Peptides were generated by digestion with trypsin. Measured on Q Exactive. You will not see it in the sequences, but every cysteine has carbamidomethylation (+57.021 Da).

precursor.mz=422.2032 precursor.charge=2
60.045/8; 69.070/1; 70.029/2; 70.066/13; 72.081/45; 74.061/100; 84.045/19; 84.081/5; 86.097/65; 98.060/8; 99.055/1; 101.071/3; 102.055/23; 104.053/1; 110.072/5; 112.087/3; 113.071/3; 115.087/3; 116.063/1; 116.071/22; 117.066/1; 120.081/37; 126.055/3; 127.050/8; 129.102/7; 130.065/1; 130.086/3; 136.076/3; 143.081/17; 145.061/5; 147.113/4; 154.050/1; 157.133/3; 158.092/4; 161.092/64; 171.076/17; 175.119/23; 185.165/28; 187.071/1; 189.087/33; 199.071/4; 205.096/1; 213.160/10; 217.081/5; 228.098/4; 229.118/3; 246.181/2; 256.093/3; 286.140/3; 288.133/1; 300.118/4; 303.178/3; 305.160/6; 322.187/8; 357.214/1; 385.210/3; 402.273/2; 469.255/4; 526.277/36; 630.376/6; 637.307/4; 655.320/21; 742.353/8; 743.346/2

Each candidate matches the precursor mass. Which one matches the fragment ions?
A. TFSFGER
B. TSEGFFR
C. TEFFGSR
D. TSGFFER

Which one? B, TSEGFFR. b and y ion matches: 2 for A, 7 for B, 2 for C and 4 for D.

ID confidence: near certain, 99%
Explained peaks: y1 at 175.119, y2 at 322.187, y3 at 469.255, y4 at 526.277, y5 at 655.320, y6 at 742.353, b2 at 189.087, y1-NH3 at 158.092, y2-NH3 at 305.160, y5-H2O at 637.307, b2-H2O at 171.076, b3-H2O at 300.118, a1 at 74.061, a2 at 161.092, int(EG) at 187.071, int(SE-H2O) at 199.071, int(GF) at 205.096, int(SE) at 217.081, imm. S at 60.045, imm. E-H2O at 84.045, imm. E at 102.055, imm. R-NH3 at 112.087, imm. F at 120.081